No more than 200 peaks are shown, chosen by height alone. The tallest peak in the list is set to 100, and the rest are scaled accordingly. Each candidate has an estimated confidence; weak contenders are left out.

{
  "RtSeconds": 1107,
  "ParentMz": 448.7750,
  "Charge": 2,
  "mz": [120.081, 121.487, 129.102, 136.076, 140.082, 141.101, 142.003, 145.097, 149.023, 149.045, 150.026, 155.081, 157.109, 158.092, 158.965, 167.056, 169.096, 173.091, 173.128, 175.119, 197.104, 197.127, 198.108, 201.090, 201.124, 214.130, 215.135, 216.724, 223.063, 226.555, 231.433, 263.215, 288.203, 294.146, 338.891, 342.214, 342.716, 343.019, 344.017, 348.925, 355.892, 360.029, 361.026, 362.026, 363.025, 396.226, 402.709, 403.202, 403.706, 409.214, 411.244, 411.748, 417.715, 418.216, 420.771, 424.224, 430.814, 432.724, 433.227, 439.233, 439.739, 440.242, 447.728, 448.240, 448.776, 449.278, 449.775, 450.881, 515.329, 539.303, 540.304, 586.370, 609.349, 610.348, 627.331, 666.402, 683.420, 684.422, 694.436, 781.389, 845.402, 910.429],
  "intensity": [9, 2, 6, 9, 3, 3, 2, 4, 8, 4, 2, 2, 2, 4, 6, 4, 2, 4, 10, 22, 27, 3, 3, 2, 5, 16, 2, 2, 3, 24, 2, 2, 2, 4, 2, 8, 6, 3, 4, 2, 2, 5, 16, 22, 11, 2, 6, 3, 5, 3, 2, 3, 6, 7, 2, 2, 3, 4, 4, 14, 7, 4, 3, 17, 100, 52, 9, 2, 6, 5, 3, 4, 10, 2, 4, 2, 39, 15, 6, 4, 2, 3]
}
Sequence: GRPALNIR
Probability: 0.98
Competing matches: none found
PTMs: none; Elemental formula: C38H69N15O10; Error: +0.3 ppm; Bonds covered: 5 of 7; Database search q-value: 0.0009; Protein: Oxidoreductase AflY (FOMPIDRAFT_1025427, S8FCW0); Location: 377-384; Order taken from the database: G1-R2, L5-N6
Fragment matches: 175.119 (y1) | 288.203 (y2) | 515.329 (y4) | 586.370 (y5) | 683.420 (y6) | 342.214 (y6^2) | 214.130 (b2) | 609.349 (b6) | 157.109 (y1-H2O) | 158.092 (y1-NH3) | 411.748 (y7-NH3^2) | 197.104 (b2-NH3) | 448.776 (precursor^2) | 396.226 (internal PALN) | 198.108 (b2-NH3 iso1) | 215.135 (b2 iso1) | 342.716 (y6^2 iso1) | 449.278 (precursor^2 iso1) | 449.775 (precursor^2 iso2) | 610.348 (b6 iso1) | 684.422 (y6 iso1)

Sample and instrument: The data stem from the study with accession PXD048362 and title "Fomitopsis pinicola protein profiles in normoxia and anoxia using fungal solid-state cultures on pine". The sample was obtained from Fomitopsis pinicola. Proteins were proteolysed with trypsin. Note that the instrument was Orbitrap Exploris 480.